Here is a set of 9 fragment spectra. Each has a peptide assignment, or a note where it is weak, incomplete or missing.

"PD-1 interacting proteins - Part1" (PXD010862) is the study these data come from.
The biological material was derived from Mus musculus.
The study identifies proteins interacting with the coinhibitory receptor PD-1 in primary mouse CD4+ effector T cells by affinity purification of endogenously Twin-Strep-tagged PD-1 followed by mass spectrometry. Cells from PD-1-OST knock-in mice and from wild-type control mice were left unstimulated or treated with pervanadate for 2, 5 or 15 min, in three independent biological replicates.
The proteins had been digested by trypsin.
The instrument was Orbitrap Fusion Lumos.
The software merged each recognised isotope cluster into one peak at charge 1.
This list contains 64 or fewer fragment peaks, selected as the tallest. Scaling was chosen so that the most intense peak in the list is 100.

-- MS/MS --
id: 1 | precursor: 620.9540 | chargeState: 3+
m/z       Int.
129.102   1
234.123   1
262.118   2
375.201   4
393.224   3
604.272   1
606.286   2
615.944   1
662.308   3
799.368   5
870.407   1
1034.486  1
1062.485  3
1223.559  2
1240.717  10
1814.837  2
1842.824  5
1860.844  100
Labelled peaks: 662.308 [y5]; 799.368 [y6 +H]; 870.407 [y7 +A]; 1062.485 [b9]; 1034.486 [a9]; 1860.844 [precursor]
Interpretation: RFDSELS(+27.99)QAHEETQR
Chance of being right: 15%
Lower-ranked matches: RFDS(+27.99)ELSQAHEETQR (confidence 15%); (+27.99)-RFDSELSQAHEETQR (confidence 5%); none of these (confidence 65%)

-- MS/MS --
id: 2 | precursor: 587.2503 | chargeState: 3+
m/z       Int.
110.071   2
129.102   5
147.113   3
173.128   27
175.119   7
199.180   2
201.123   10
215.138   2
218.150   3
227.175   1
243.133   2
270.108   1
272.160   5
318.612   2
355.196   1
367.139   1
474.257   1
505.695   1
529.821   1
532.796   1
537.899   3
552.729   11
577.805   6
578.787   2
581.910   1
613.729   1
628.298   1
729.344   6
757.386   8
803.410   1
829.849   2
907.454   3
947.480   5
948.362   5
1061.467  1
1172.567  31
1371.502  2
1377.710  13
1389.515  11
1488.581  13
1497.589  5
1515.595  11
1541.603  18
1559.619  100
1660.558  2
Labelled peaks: 175.119 [y1 +R]; 628.298 [y5]; 729.344 [y6 +T]; 505.695 [y8++ +QD(+37.95)]; 613.729 [y10++ +SE]; 1389.515 [y11 +Y]; 1488.581 [y12 +V]; 1559.619 [y13 +A]; 829.849 [y14++ +V]; 201.123 [b2 +TV]; 272.160 [b3 +A]; 1371.502 [y11-H2O]; 1541.603 [y13-H2O]; 173.128 [a2]; 110.071 [Imm-H]
Interpretation: TVAVYSEQDTGQMHR with a calcium ion in place of two protons (+37.947 Da) (unlocalised)
Chance of being right: 90%

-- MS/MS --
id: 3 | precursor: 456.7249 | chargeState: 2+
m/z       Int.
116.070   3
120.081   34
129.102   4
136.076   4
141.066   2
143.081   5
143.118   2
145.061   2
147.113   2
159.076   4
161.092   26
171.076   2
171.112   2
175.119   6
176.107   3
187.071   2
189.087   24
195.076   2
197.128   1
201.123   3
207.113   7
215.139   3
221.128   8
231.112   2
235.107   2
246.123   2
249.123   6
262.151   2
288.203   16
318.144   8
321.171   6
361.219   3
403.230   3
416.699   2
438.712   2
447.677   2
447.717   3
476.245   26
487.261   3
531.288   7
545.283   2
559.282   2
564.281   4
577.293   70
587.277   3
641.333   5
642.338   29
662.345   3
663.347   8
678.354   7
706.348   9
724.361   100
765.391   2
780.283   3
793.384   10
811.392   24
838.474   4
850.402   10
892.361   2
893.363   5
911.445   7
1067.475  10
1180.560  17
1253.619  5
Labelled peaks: 175.119 [y1 +R]; 262.151 [y2 +S]; 361.219 [y3 +V]; 476.245 [y4 +S(+27.99)]; 577.293 [y5 +T]; 724.361 [y6 +F]; 811.392 [y7 +S]; 189.087 [b2 +TS]; 559.282 [y5-H2O]; 706.348 [y6-H2O]; 793.384 [y7-H2O]; 171.076 [b2-H2O]; 318.144 [b3-H2O]; 161.092 [a2]; 447.717 [precursor-H2O++]; 207.113 [int SF-CO]; 221.128 [int FT-CO]; 231.112 [int FT-H2O]; 235.107 [int SF]; 249.123 [int FT]; 120.081 [Imm-F]
Interpretation: TSFTS(+27.99)VSR
Chance of being right: 90%

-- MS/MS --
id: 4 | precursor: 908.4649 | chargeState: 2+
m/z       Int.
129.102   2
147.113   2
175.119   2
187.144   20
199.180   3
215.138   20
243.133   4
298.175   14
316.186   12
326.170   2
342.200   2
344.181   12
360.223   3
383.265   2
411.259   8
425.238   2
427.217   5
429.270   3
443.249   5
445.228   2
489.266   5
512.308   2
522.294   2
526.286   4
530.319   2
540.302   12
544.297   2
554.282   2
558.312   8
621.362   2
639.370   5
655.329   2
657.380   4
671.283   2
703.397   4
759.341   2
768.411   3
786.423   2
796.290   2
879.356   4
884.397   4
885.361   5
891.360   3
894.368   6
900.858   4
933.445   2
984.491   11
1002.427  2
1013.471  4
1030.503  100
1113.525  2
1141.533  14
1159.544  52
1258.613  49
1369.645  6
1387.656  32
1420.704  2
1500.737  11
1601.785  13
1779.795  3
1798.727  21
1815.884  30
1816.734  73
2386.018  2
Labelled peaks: 147.113 [y1 +K]; 360.223 [y3 +NV]; 489.266 [y4 +E]; 703.397 [y6 +TI]; 933.445 [y8 +S(+27.99)D]; 1030.503 [y9 +P]; 1159.544 [y10 +E]; 1258.613 [y11 +V]; 1387.656 [y12 +E]; 1500.737 [y13 +L]; 1601.785 [y14 +T]; 215.138 [b2 +TI]; 316.186 [b3 +T]; 429.270 [b4 +L]; 558.312 [b5 +E]; 657.380 [b6 +V]; 786.423 [b7 +E]; 1113.525 [b10 +PS(+27.99)D]; 129.102 [y1-H2O]; 1013.471 [y9-NH3]; 1141.533 [y10-H2O]; 1369.645 [y12-H2O]; 298.175 [b3-H2O]; 411.259 [b4-H2O]; 540.302 [b5-H2O]; 639.370 [b6-H2O]; 768.411 [b7-H2O]; 187.144 [a2]; 530.319 [a5]; 243.133 [int LE]; 326.170 [int VEP]; 342.200 [int LEV]; 344.181 [int TLE]; 443.249 [int TLEV]; 671.283 [int PS(+27.99)DTIE]
Interpretation: TITLEVEPS(+27.99)DTIENVK
Chance of being right: 85%
Lower-ranked matches: none of these (confidence 15%)

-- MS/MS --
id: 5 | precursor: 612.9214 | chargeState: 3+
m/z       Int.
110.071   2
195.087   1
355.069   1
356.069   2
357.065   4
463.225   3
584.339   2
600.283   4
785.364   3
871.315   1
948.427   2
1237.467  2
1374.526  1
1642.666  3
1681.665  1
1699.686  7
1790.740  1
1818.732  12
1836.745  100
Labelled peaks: no assignments
Interpretation: no confident match

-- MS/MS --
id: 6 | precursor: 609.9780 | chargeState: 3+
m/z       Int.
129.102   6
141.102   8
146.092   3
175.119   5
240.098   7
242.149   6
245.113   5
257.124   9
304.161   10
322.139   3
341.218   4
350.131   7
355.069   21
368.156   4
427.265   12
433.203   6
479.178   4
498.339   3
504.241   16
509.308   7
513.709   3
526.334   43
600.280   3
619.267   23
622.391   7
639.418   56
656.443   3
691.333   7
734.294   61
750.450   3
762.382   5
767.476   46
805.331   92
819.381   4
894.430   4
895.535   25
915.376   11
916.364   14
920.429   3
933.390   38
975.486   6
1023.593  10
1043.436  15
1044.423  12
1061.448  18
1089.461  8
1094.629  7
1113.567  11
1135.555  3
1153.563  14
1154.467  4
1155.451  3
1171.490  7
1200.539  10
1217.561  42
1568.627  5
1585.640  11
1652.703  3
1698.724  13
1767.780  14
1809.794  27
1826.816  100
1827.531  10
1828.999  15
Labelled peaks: 175.119 [y1 +R]; 304.161 [y2 +E]; 433.203 [y3 +E]; 504.241 [y4 +A]; 619.267 [y5 +D]; 734.294 [y6 +D]; 805.331 [y7 +A]; 933.390 [y8 +Q]; 1061.448 [y9 +Q]; 427.265 [b3 +K(+57.02)IQ]; 526.334 [b4 +V]; 639.418 [b5 +L]; 767.476 [b6 +Q]; 895.535 [b7 +Q]; 1023.593 [b8 +Q]; 1094.629 [b9 +A]; 915.376 [y8-H2O]; 916.364 [y8-NH3]; 1043.436 [y9-H2O]; 1044.423 [y9-NH3]; 1171.490 [y10-H2O]; 141.102 [b2-H2O++]; 509.308 [b4-NH3]; 622.391 [b5-NH3]; 750.450 [b6-NH3]; 498.339 [a4]; 242.149 [int IQ]; 257.124 [int QQ]; 341.218 [int IQV]
Interpretation: K(+57.02)IQVLQQQADDAEER
Chance of being right: 20%
Lower-ranked matches: (+57.02)-KIQVLQQQADDAEER (confidence 15%); none of these (confidence 65%)

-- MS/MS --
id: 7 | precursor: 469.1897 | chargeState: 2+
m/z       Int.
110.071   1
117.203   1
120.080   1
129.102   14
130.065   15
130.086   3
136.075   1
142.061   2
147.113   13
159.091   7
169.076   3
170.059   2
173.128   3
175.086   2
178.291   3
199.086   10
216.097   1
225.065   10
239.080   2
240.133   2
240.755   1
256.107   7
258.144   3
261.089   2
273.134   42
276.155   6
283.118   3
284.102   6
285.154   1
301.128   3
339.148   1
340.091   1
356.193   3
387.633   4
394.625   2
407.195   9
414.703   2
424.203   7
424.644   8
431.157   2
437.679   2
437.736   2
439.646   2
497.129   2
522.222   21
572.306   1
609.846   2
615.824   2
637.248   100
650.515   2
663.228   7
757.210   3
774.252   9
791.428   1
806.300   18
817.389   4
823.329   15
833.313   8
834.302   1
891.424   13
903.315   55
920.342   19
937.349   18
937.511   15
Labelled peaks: 147.113 [y1 +K]; 276.155 [y2 +E]; 407.195 [y3 +M]; 522.222 [y4 +D]; 637.248 [y5 +D]; 823.329 [y6 +W]; 301.128 [b2 +NW]; 129.102 [y1-H2O]; 130.086 [y1-NH3]; 258.144 [y2-H2O]; 806.300 [y6-NH3]; 283.118 [b2-H2O]; 284.102 [b2-NH3]; 273.134 [a2]; 261.089 [int ME]; 159.091 [Imm-W]
Interpretation: NWDDMEK
Chance of being right: 99%

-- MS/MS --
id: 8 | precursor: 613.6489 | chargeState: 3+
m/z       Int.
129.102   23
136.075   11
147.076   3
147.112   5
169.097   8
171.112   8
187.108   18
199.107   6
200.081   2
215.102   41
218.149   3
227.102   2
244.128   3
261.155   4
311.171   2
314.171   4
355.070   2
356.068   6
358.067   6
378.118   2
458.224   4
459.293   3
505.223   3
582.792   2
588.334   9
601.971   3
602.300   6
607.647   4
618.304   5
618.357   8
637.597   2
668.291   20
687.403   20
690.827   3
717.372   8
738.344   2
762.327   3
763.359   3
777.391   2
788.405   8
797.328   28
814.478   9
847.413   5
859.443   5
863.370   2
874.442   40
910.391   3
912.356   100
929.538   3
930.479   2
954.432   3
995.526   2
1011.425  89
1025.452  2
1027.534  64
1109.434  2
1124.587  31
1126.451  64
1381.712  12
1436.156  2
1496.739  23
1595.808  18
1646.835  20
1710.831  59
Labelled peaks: 147.112 [y1 +K]; 218.149 [y2 +A]; 459.293 [y4 +LQ]; 588.334 [y5 +E]; 687.403 [y6 +V]; 929.538 [y8 +NK]; 1381.712 [y12]; 1496.739 [y13 +D]; 1595.808 [y14 +V]; 1710.831 [y15 +D]; 244.128 [b2 +KD]; 458.224 [b4 +VD]; 763.359 [b7 +AAY]; 910.391 [b8 +M(+15.99)]; 690.827 [b12++]; 129.102 [y1-H2O]; 1646.835 [y15-CH4SO]; 847.413 [y15-NH3++]; 227.102 [b2-NH3]; 607.647 [precursor-H2O+++]; 136.075 [Imm-Y]
Interpretation: KDVDAAYM(+15.99)NKVELQAK
Chance of being right: 80%
Lower-ranked matches: KDVDSAYMNKVELQAK (confidence 10%)

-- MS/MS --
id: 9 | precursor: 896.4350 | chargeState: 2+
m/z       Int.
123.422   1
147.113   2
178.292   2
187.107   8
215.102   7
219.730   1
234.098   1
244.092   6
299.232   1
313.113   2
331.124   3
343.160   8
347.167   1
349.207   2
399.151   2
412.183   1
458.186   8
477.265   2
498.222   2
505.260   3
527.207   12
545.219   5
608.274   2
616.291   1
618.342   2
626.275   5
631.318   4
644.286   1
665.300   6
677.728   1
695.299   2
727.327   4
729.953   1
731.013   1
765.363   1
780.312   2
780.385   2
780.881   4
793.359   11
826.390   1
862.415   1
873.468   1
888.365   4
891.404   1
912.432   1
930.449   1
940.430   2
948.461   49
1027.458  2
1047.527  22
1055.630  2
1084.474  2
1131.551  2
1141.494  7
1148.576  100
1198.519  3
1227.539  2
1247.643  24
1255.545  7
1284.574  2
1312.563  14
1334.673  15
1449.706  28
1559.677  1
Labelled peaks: 147.113 [y1 +K]; 505.260 [y4 +QT(+27.99)T]; 618.342 [y5 +I]; 948.461 [y8 +SNE]; 1047.527 [y9 +V]; 1148.576 [y10 +T]; 1247.643 [y11 +V]; 1334.673 [y12 +S]; 1449.706 [y13 +D]; 215.102 [b2 +DV]; 343.160 [b3 +Q]; 458.186 [b4 +D]; 545.219 [b5 +S]; 644.286 [b6 +V]; 930.449 [y8-H2O]; 1131.551 [y10-NH3]; 780.385 [y14-H2O++]; 527.207 [b5-H2O]; 626.275 [b6-H2O]; 727.327 [b7-H2O]; 826.390 [b8-H2O]; 1027.458 [b10-H2O]; 187.107 [a2]; 616.291 [a6]; 244.092 [int QD]; 313.113 [int QDS-H2O]; 331.124 [int QDS]; 780.881 [y14-H2O++ iso1]
Interpretation: DVQDSVTVSNEIQT(+27.99)TK
Chance of being right: 25%
Lower-ranked matches: DVQDSVTVSNEIQTT(+27.99)K (confidence 25%); DVQDSVTVS(+27.99)NEIQTTK (confidence 15%); none of these (confidence 35%)